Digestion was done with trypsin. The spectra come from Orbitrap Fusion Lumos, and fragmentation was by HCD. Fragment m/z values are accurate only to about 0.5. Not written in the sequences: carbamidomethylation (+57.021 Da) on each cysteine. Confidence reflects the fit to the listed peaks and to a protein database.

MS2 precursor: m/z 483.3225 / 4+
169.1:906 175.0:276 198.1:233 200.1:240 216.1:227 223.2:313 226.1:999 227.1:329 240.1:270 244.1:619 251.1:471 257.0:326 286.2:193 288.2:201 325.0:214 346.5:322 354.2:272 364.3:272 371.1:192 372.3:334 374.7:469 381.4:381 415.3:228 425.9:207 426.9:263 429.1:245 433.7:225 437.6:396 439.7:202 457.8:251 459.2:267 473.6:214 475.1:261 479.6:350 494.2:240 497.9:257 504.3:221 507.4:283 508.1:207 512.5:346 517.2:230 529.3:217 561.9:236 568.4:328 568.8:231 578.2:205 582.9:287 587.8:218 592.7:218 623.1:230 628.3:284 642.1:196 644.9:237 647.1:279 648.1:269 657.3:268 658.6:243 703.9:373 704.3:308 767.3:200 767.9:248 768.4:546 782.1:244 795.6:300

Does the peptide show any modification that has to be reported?
No, none to report.

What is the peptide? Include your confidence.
{"AKPVKASKPKKAKPVKPK": "99%"}

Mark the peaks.
y2	244.1
y3	372.3
y5	568.4
y7	767.3
y13^2+	703.9
y14^2+	768.4
b2	200.1
y2-18	226.1
b5-17	507.4
y9^2+ or y14^3+	512.5

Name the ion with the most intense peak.
m/z 226.1 is y2-18: the last 2 residues (PK), charge 1+ after loss of water.

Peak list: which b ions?
b2.

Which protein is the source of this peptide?
Histone H1.0 (H1-0, P07305), residues 165 to 182.